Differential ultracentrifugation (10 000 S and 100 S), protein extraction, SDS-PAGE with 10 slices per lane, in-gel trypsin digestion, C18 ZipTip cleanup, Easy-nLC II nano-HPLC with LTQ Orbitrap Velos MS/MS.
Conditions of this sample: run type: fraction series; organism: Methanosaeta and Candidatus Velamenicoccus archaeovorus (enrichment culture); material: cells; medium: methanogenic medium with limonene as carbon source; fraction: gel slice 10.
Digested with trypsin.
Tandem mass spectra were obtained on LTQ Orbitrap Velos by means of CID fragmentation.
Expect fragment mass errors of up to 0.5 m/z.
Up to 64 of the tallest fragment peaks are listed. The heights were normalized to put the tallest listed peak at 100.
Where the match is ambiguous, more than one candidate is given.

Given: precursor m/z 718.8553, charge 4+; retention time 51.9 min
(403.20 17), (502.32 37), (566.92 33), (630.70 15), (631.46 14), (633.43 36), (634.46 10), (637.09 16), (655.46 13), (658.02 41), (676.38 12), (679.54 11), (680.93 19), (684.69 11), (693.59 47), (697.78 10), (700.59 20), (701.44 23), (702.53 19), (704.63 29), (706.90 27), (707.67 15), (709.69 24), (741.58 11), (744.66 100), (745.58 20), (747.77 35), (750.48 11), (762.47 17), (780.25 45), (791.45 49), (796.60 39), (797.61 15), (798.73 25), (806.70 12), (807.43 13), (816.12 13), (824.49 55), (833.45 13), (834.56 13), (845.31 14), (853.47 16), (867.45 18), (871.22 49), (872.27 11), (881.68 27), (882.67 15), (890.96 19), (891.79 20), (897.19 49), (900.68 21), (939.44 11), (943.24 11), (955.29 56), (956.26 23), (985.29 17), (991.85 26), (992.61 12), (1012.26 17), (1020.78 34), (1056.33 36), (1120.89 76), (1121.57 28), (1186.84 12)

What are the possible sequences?
AIEIKEGGEEEEAGGLKPMAAEMVEVR - 99%

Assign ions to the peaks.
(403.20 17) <y3>, (502.32 37) <y4>, (566.92 33) <y10^2>, (630.70 15) <?>, (631.46 14) <?>, (633.43 36) <y5>, (634.46 10) <y5 isotope>, (637.09 16) <?>, (655.46 13) <?>, (658.02 41) <b12^2>, (676.38 12) <?>, (679.54 11) <?>, (680.93 19) <?>, (684.69 11) <?>, (693.59 47) <b13^2>, (697.78 10) <?>, (700.59 20) <?>, (701.44 23) <?>, (702.53 19) <?>, (704.63 29) <?>, (706.90 27) <?>, (707.67 15) <?>, (709.69 24) <?>, (741.58 11) <b7 or b15-H2O^2>, (744.66 100) <y14^2>, (745.58 20) <?>, (747.77 35) <b22^3>, (750.48 11) <b15^2>, (762.47 17) <y6>, (780.25 45) <y15^2>, (791.45 49) <b23^3>, (796.60 39) <?>, (797.61 15) <?>, (798.73 25) <?>, (806.70 12) <?>, (807.43 13) <?>, (816.12 13) <?>, (824.49 55) <b24^3>, (833.45 13) <y7>, (834.56 13) <?>, (845.31 14) <?>, (853.47 16) <?>, (867.45 18) <?>, (871.22 49) <b17^2>, (872.27 11) <?>, (881.68 27) <?>, (882.67 15) <?>, (890.96 19) <?>, (891.79 20) <?>, (897.19 49) <y25^3>, (900.68 21) <?>, (939.44 11) <?>, (943.24 11) <?>, (955.29 56) <?>, (956.26 23) <?>, (985.29 17) <b19^2>, (991.85 26) <?>, (992.61 12) <?>, (1012.26 17) <?>, (1020.78 34) <b20^2>, (1056.33 36) <b21^2>, (1120.89 76) <b22^2>, (1121.57 28) <?>, (1186.84 12) <?>

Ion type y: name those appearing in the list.
y3, y4, y5, y6, y7, y10, y14, y15 and y25.